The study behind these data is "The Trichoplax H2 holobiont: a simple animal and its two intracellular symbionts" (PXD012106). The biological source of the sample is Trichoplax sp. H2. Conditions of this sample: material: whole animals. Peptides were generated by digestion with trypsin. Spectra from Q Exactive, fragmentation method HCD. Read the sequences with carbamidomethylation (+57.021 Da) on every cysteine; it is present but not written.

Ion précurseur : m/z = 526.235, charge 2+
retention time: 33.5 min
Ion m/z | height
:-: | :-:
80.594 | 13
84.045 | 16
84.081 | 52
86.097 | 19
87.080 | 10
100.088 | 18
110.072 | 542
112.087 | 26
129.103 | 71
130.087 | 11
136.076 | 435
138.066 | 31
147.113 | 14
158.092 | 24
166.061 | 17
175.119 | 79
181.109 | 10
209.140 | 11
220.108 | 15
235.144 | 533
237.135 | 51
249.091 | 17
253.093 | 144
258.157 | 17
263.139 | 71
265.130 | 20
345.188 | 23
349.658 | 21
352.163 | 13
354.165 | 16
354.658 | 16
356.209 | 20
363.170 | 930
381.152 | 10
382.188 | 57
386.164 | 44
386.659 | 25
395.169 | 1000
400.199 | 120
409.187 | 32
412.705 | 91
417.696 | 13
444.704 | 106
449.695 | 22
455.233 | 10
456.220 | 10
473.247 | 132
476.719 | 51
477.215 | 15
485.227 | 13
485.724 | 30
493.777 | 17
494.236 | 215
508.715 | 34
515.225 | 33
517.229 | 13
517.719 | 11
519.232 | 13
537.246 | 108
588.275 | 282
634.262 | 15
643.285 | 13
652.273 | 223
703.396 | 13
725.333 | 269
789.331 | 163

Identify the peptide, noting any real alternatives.
YVHDQSM[Oxidation]R [99%]

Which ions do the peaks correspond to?
84.045 = Imm-Q-17; 110.072 = Imm-H; 112.087 = Imm-R-17; 136.076 = Imm-Y; 158.092 = y1-17; 175.119 = y1; 209.140 = int(VH-28); 235.144 = a2; 237.135 = int(VH); 253.093 = int(HD); 258.157 = y2-64; 263.139 = b2; 345.188 = y3-64; 352.163 = int(VHD); 363.170 = y6-64^2; 381.152 = int(HDQ); 382.188 = b3-18; 386.164 = y6-18^2; 386.659 = y6-17^2; 395.169 = y6^2; 400.199 = b3; 409.187 = y3; 412.705 = y7-64^2; 444.704 = y7^2; 473.247 = y4-64; 494.236 = parent-64^2; 515.225 = b4; 517.229 = parent-18^2; 517.719 = parent-17^2; 519.232 = y4-18; 537.246 = y4; 588.275 = y5-64; 634.262 = y5-18; 643.285 = b5; 652.273 = y5; 725.333 = y6-64; 789.331 = y6

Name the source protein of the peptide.
Metallo-beta-lactamase domain-containing protein (TRIADDRAFT_37642, B3RTI2, Trichoplax adhaerens), residues 375 to 382.

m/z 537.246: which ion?
You are looking at y4 at m/z 537.246, which corresponds to the last 4 residues (QSMR), charge 1+.